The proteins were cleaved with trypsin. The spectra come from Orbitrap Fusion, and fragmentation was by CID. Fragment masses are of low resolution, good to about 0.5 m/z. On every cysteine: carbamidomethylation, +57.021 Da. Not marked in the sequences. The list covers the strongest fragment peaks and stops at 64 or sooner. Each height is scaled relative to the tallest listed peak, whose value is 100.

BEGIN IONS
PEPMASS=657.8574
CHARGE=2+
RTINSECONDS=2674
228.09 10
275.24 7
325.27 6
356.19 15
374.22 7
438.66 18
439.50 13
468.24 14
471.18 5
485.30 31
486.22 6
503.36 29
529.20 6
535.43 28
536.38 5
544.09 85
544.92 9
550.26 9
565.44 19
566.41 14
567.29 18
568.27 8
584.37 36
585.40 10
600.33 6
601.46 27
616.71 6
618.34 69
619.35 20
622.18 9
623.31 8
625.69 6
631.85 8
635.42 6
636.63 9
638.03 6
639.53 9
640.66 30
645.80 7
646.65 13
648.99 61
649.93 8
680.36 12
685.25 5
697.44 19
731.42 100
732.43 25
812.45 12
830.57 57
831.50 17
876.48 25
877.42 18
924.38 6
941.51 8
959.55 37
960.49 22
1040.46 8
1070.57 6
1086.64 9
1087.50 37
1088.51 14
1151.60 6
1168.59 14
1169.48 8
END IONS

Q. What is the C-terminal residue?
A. Lysine, i.e. K.

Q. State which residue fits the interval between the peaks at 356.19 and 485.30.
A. The separation is 129.11, consistent with glutamate (E) at residue mass 129.04.

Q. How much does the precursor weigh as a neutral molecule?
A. Subtract 1.00728 from the m/z and multiply the result by 2: 1313.700 Da.

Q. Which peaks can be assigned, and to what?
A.
275.24: y2+ +QK
374.22: y3+ +V
503.36: y4+ +E
618.34: y5+ +D
731.42: y6+ +L
830.57: y7+ +V
959.55: y8+ +E
1087.50: y9+ +Q
544.09: y9++
601.46: y10++ +N
228.09: b2+ +LN
356.19: b3+ +Q
485.30: b4+ +E
584.37: b5+ +V
697.44: b6+ +L
812.45: b7+ +D
1040.46: b9+ +EV
1168.59: b10+ +Q
600.33: y5-H2O+
1070.57: y9-NH3+
535.43: y9-H2O++
468.24: b4-NH3+
567.29: b5-NH3+
680.36: b6-NH3+
924.38: b8-NH3+
1151.60: b10-NH3+
648.99: p-H2O++
568.27: b5-NH3+ 13C
585.40: b5+ 13C
619.35: y5+ 13C
732.43: y6+ 13C
831.50: y7+ 13C
960.49: y8+ 13C
1088.51: y9+ 13C
1169.48: b10+ 13C

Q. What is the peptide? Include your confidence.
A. LNQEVLDEVQK
Estimated probability: 0.99

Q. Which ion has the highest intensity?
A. You are looking at y6+ at m/z 731.42, which corresponds to the last 6 residues (LDEVQK), charge 1+.

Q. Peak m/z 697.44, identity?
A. For m/z 697.44, the assignment is b6+: the first 6 residues (LNQEVL), charge 1+.